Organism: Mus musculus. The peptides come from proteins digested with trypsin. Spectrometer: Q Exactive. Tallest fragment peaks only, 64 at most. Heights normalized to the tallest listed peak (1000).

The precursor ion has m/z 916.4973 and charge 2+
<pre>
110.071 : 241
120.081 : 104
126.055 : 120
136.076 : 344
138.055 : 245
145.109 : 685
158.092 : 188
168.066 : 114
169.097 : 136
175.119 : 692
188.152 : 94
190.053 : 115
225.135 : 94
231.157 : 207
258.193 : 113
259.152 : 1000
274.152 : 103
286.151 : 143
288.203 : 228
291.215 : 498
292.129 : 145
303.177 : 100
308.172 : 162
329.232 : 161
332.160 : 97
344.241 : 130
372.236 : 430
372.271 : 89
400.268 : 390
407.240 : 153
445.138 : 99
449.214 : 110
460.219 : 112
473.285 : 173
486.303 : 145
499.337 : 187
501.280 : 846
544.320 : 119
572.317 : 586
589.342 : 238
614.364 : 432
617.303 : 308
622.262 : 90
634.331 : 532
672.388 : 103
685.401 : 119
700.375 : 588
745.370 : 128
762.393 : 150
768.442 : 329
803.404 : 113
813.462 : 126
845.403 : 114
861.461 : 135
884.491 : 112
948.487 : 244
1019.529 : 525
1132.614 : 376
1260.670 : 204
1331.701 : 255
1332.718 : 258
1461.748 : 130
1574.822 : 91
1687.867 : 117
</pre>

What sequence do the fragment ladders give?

With m/z 916.4973 and charge 2+, the precursor has a neutral mass of 1830.980 Da.

The y ladder begins at 19.018 (water plus a proton) and is read from the C-terminus:
y1 175.119: +156.101 = R
y2 303.177: +128.058 = Q
y? 634.331: +331.154 = unidentified residues
y? 762.393: +128.062 = Q
y? 861.461: +99.068 = V
y? 948.487: +87.026 = S
y? 1019.529: +71.042 = A
y? 1132.614: +113.085 = L/I
y? 1260.670: +128.056 = Q
y? 1331.701: +71.031 = A
Spacing between the final y ion and MH+: 500.29 = unidentified residues

b ladder, starting at 1.007 for a proton, read from the N-terminus:
b1 259.152: +258.145 = N with the terminal +144.10
b2 372.236: +113.084 = L/I
b3 501.280: +129.044 = E
b4 572.317: +71.037 = A
b5 700.375: +128.058 = Q
b6 813.462: +113.087 = L/I
b7 884.491: +71.029 = A

These singly charged ions give only part of the sequence: (itraq4)-NLEAQLASVQ[gap 331.154]QR. L is written for L/I.

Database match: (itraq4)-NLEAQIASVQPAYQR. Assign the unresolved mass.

331.154 Da is PAY, whose residues add up to 331.153.
Peptide mass: 1830.971 Da (calculated).

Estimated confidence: fairly confident, 90%
Fragment annotation:
mz,ion
259.152,b1+
501.280,b3+
175.119,y1+
145.109,intact tag
700.375,b5+
572.317,b4+
634.331,y5+
1019.529,y9+
372.236,b2+
1132.614,y10+
136.076,imm Y
617.303,y5-NH3+
1331.701,y12+
948.487,y8+
231.157,a1+
1260.670,y11+
158.092,y1-NH3+
473.285,a3+
762.393,y6+
292.129,internal-YQ
286.151,y2-NH3+
169.097,internal-PA
861.461,y7+
344.241,a2+
745.370,y6-NH3+
813.462,b6+
544.320,a4+
460.219,internal-QPAY
884.491,b7+
449.214,y3-NH3+
303.177,y2+
332.160,internal-PAY